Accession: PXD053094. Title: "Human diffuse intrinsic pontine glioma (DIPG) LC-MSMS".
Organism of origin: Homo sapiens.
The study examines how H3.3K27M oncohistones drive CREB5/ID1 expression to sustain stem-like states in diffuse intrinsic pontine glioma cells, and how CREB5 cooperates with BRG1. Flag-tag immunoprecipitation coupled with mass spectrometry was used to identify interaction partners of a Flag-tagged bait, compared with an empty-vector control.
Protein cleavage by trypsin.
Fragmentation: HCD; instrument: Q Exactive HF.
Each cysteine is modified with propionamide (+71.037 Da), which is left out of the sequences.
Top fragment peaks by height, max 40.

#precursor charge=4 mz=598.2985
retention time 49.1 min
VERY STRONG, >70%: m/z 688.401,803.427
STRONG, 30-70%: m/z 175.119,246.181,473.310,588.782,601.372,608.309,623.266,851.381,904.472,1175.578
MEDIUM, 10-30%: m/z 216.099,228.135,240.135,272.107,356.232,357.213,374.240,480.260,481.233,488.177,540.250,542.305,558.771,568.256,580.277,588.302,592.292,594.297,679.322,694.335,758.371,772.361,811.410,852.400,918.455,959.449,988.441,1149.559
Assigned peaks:
246.18	y2 +VK
374.24	y3 +Q
473.31	y4 +V
601.37	y5 +Q
688.40	y6 +S
803.43	y7 +D
904.47	y8 +T
1175.58	y10 +PC
623.27	b5
851.38	b7 +ID
988.44	b8 +H
558.77	b9(2+) +K
608.31	b10(2+) +V
568.26	b14(3+)
959.45	b16(2+) +SQ
356.23	y3-18
357.21	y3-17
240.14	b2-18
216.10	int. SQ
228.14	int. QV
272.11	int. PC
480.26	int. DHKV
Candidate: KEDSYIDHKVPCTDSQVQVK, probability 0.99
Elemental formula: C102H164N28O36S; Calculated monoisotopic mass: 2389.1584 Da; Error: +2.7 ppm; Intensity explained: 63%; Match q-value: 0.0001; Protein: ZZ-type zinc finger-containing protein 3 (ZZZ3, Q8IYH5); Position in protein: 257-276; Species: Homo sapiens; Observed mass: 2389.165 Da; Order not fixed by the main ion series: K1-Y5, I6-D7, P11-C12, V19-K20